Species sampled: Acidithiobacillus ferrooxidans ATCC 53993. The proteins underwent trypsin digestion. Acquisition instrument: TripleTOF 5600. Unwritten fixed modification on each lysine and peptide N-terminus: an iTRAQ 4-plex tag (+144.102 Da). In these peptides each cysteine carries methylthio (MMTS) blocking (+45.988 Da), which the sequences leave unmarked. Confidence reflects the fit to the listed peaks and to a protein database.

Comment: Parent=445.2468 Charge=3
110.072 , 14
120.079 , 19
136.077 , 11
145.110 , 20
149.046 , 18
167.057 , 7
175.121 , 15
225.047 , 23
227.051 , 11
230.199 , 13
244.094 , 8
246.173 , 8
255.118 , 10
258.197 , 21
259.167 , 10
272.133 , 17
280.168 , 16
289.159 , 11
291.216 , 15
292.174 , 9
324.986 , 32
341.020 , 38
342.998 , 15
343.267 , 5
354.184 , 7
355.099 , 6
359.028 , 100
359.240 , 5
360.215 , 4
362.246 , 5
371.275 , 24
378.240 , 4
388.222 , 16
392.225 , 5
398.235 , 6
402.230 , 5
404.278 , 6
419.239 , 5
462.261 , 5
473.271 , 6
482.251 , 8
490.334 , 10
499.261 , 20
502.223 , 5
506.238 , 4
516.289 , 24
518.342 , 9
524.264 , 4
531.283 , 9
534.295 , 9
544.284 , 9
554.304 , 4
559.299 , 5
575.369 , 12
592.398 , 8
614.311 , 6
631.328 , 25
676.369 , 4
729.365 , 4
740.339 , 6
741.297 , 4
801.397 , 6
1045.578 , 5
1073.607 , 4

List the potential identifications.
- LLFGQDQVNR [99%]

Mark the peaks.
120.08 imm. F
145.11 tag ion
175.12 y1
230.20 a1
258.20 b1
272.13 y2-NH3
289.16 y2
371.28 b2
499.26 y4-NH3
516.29 y4
518.34 b3
575.37 b4
631.33 y5
1045.58 b8

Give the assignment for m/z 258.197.
The signal at m/z 258.197 is annotated b1: the first residue (L), charge 1+.

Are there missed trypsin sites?
None.

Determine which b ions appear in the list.
b1, b2, b3, b4 and b8.